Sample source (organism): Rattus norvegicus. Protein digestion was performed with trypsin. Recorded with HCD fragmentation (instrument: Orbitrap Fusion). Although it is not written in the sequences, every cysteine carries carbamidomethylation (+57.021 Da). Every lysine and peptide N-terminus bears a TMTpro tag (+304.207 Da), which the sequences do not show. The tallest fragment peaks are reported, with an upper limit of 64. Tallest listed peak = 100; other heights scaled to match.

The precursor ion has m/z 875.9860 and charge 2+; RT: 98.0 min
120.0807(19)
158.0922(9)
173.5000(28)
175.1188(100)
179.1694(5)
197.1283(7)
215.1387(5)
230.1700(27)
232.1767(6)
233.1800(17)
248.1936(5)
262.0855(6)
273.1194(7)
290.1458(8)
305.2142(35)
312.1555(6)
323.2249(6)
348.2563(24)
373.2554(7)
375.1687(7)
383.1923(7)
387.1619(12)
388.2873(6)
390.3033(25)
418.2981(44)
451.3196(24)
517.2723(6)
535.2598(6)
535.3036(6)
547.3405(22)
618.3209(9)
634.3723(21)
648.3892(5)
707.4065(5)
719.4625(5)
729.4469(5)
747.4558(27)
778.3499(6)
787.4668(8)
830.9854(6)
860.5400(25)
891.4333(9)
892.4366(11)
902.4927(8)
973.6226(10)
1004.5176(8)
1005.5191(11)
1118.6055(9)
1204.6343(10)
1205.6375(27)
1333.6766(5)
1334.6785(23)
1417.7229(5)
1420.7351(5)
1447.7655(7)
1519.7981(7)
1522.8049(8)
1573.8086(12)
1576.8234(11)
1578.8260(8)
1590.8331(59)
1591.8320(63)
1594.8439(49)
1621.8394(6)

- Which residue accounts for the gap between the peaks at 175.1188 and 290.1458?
  A gap of 115.0270 fits aspartate (D), residue mass 115.0269.

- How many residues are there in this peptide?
  Length: 12 residues.

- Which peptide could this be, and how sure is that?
  LESLLLCTLNDR, 99%

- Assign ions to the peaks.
  175.12 is y1, 290.15 is y2, 517.27 is y4, 618.32 is y5, 778.35 is y6, 891.43 is y7, 1004.52 is y8, 1204.63 is y10, 1333.68 is y11, 418.30 is b1, 547.34 is b2, 634.37 is b3, 747.46 is b4, 860.54 is b5, 973.62 is b6, 158.09 is y1-17, 273.12 is y2-17, 387.16 is y3-17, 729.45 is b4-18, 390.30 is a1, 719.46 is a4, 375.17 is LCT internal, 305.21 is tag ion

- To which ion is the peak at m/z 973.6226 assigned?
  What appears at m/z 973.6226 is b6, namely the first 6 residues (LESLLL), charge 1+.

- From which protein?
  Ras GTPase-activating protein 1 (Rasa1, P50904), residues 756 to 767.